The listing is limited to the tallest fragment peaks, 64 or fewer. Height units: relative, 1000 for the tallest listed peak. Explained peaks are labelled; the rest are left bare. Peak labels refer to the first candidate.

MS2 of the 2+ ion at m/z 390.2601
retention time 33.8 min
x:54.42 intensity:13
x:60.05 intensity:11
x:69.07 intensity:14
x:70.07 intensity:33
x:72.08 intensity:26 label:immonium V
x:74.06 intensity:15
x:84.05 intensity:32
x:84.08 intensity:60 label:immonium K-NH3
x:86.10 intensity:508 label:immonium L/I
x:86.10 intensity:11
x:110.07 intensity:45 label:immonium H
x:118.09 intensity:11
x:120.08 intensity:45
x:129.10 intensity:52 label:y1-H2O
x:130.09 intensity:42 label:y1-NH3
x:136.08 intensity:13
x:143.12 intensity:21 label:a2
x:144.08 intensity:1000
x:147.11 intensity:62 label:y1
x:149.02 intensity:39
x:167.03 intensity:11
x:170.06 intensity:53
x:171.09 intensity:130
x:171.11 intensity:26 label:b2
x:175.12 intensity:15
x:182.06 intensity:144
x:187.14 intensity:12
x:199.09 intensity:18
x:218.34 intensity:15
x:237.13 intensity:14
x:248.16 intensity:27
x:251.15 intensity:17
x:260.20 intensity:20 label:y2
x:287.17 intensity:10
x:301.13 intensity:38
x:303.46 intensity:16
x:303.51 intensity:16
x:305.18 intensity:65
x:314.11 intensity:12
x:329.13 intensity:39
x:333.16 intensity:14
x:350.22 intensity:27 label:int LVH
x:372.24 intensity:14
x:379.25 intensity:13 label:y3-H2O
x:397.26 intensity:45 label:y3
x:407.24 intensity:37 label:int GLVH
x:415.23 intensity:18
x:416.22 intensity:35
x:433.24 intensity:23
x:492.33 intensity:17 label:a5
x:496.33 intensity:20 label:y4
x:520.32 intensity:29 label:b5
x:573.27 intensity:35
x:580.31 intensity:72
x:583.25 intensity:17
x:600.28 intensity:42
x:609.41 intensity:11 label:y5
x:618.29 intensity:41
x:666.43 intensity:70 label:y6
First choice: IGLVHLK - fairly high
Modifications: none; Calculated mass: 778.5065 Da; Error: -1.1 ppm; Share of listed intensity explained: 34%; Cleavages seen: 6 of 6; Protein: Tubulin-specific chaperone D (Tbcd, Q9VQ78); Position in protein: 298-304; Order taken from the database: none

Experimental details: The sample is from Drosophila melanogaster. The sample: material: cultured cells; medium: Schneider's Drosophila medium; time: 48 h. enzyme=trypsin. MS2 spectra: HCD, acquired on Q Exactive HF.